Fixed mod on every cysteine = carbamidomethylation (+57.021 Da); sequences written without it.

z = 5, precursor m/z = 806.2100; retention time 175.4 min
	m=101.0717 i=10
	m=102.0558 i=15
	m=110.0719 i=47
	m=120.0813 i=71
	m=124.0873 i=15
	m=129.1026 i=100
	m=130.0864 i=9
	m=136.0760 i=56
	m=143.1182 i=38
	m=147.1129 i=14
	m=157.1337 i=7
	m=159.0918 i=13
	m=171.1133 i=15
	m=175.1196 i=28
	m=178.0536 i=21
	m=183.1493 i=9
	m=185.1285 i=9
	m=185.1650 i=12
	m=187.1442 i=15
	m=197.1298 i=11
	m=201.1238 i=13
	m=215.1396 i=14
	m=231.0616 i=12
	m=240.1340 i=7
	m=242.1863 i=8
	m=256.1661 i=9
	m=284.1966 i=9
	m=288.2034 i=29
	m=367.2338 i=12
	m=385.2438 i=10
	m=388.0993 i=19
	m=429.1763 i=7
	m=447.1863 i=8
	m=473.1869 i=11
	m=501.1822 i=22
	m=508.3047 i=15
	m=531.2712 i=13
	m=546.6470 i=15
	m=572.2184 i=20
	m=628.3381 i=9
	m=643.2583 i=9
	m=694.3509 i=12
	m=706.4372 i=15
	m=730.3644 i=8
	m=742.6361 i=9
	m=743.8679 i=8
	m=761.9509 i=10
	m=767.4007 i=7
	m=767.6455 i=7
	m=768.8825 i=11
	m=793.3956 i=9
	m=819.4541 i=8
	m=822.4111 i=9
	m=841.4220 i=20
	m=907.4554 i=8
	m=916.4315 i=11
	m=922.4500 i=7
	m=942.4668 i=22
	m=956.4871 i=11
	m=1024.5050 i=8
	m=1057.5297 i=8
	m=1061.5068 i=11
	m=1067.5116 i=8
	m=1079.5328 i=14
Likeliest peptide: ILTLKYPIEHGIITN[+0.9840]WDDMEKIWHHTFYNELR - 0.80; ILTLKYPIEHGIITNWDDMEKIWHHTFYNELR isolated at M+1 - 0.05
The 1 Da shift has two readings: isotope or deamidation.
Measured neutral mass: 4026.014 Da
Matched peaks under the best match: {"immonium E": 102.0558, "immonium H": 110.0719, "immonium F": 120.0813, "immonium Y": 136.0760, "immonium W": 159.0918, "y1+": 175.1196, "internal GII": 284.1966, "y2+": 288.2034, "internal GIIT": 385.2438, "y8-H2O++": 531.2712, "y5+": 694.3509, "y12++": 822.4111, "y6+": 841.4220, "y7+": 942.4668, "y8-H2O+": 1061.5068, "y16++": 1067.5116, "y8+": 1079.5328}

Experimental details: Taxonomy: Homo sapiens. Experimental condition: material: peripheral blood mononuclear cells; treatment: inflammatory stimulation plus dexamethasone; extract: nuclear proteins; method: Q Exactive LC-MS/MS. For these spectra the fragmentation method was HCD.